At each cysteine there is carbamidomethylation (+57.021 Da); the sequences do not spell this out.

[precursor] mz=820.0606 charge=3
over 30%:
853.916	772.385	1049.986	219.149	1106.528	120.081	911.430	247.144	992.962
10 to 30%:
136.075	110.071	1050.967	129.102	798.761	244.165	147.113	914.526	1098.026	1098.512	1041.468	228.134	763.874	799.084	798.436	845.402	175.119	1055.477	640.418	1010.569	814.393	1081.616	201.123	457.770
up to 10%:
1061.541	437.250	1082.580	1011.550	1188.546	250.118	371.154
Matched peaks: 110.07 = imm. H | 120.08 = imm. F | 136.08 = imm. Y | 175.12 = y1 | 219.15 = a2 | 228.13 = int IN | 247.14 = b2 | 457.77 = y7^2 | 763.87 = y13-NH3^2 | 772.39 = y13^2 | 814.39 = precursor-NH3^3 | 845.40 = y14-NH3^2 | 853.92 = y14^2 | 911.43 = y15^2 | 914.53 = y7 | 992.96 = y16^2 | 1011.55 = y8-H2O | 1041.47 = y17-NH3^2 | 1049.99 = y17^2 | 1106.53 = y18^2
Suggested sequence: FVINYDYPNSSEDYIHRIGR
Estimated probability: 90%
Lower-ranked matches: -
Chemical formula: C111H160N30O34 | Calculated monoisotopic mass: 2457.1713 Da | Explained intensity: 75% | Bonds covered: 8 of 19 | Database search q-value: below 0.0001 | Observed mass: 2457.160 Da | Order not shown by the fragments: F1-V2, P8-D13, Y14-G19

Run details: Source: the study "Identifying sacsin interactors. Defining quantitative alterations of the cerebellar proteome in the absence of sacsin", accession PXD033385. The study's record names Homo sapiens and Mus musculus. Conditions of this sample: strain: C57BL/6; material: cerebellum; genotype: Sacs knockout; extract: whole tissue lysate (8 M urea); method: Orbitrap Exploris 480. Digestion was done with trypsin. Dissociation method: HCD.